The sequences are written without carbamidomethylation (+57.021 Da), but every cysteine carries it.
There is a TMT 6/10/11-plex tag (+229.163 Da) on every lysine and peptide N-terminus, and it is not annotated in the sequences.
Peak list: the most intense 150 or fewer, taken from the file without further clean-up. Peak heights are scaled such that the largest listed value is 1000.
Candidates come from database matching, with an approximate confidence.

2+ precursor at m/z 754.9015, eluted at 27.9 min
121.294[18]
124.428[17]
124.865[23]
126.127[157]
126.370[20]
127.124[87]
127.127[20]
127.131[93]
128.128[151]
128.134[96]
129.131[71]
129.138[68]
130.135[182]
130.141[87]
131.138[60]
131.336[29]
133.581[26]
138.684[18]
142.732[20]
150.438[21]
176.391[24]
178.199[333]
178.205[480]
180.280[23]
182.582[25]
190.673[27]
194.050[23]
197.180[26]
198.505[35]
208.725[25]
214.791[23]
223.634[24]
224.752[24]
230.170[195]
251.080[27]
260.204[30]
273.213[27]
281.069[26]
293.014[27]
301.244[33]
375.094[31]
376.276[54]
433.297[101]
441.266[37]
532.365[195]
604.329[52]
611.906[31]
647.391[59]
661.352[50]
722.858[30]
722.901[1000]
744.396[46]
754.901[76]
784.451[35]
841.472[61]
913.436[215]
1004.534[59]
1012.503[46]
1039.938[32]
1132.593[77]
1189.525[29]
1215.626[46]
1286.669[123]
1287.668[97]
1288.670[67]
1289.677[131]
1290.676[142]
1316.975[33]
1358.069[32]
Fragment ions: 376.276 is y1, 433.297 is y2, 532.365 is y3, 647.391 is y4, 784.451 is y5, 841.472 is y6, 1004.534 is y7, 1132.593 is y9, 441.266 is b3-64, 604.329 is b4-64, 661.352 is b5-64, 913.436 is b7-64, 1012.503 is b8-64, 722.901 is precursor-64(2+), 754.901 is precursor(2+), 230.170 is whole tag, 126.127 is reporter ion, 127.124 is reporter ion, 127.127 is reporter ion, 127.131 is reporter ion, 128.128 is reporter ion, 128.134 is reporter ion, 129.131 is reporter ion, 129.138 is reporter ion, 130.135 is reporter ion, 130.141 is reporter ion, 131.138 is reporter ion
Ranking: {"M(ox)GAYGHDVGK": 0.90}
Modifications: oxidation on M1
Calculated monoisotopic mass: 1507.7859 Da
Error: +1.7 ppm
Cleavages seen: 8 of 9
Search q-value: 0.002
Species: Mus musculus
Precursor neutral mass: 1507.788 Da
Order not fixed by the main ion series: G2-A3

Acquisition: Sample organism: Mus musculus. Sample details: run type: fraction series; material: liver; genotype: Hlcs floxed; time: 24 h fasted; tmt mix: eGFP-injected control and iCre-injected Hlcs liver knockout; fraction: 15. Cleavage enzyme: trypsin. Data were collected with HCD fragmentation on Orbitrap Fusion Lumos.